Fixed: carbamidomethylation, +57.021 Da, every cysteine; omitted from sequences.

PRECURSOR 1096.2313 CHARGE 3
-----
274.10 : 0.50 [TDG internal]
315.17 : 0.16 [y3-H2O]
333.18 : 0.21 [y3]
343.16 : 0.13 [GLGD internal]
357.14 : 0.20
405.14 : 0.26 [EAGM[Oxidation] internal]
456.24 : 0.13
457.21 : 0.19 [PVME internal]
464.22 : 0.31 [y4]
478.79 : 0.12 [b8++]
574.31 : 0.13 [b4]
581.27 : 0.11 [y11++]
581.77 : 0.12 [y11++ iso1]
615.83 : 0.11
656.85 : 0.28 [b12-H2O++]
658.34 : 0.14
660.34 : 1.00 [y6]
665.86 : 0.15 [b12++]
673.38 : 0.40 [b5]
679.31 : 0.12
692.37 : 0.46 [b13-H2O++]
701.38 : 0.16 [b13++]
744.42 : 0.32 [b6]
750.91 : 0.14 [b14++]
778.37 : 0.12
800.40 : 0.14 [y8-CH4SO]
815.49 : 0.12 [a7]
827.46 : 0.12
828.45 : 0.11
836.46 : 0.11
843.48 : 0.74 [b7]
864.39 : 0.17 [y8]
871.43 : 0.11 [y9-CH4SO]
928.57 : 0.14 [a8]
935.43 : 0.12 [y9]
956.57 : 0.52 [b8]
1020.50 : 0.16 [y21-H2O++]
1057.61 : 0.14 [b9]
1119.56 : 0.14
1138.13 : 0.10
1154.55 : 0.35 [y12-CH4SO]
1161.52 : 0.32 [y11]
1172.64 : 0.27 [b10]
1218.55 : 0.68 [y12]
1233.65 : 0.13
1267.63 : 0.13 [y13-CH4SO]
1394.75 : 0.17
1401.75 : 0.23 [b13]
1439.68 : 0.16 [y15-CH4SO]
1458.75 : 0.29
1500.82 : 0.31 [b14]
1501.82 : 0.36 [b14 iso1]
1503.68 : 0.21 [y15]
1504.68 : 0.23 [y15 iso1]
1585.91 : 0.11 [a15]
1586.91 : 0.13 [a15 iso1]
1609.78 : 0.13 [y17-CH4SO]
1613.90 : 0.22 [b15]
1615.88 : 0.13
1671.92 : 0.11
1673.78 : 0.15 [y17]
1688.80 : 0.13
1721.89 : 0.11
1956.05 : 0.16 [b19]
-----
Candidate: RW[Trp->Kynurenin]NLVAVITDGTAVLGLGDIGPEAGM[Oxidation]PVMEGK - good
Calculated monoisotopic mass: 3285.6737 Da
Precursor mass error: -0.5 ppm
Share of listed intensity explained: 83%
Bonds covered: 20 of 31
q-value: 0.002
Protein match: Malic protein NAD-binding protein (Cthe_0344, A3DCA3)
Location: 60-91
Residues the ladder does not order: R1-L4, G11-T12, G16-L17, G18-D19, P22-E23, G25-M26, P27-V28, E30-K32

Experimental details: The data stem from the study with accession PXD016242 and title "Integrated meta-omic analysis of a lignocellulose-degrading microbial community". Recorded for this sample: organism: SEM1b microbial consortium (Ruminiclostridium thermocellum, Coprothermobacter proteolyticus, Methanothermobacter thermautotrophicus and others); material: cells from culture; medium: spruce cellulose medium; time: 13 h. Digestion protease: trypsin. These are HCD spectra acquired on Q Exactive.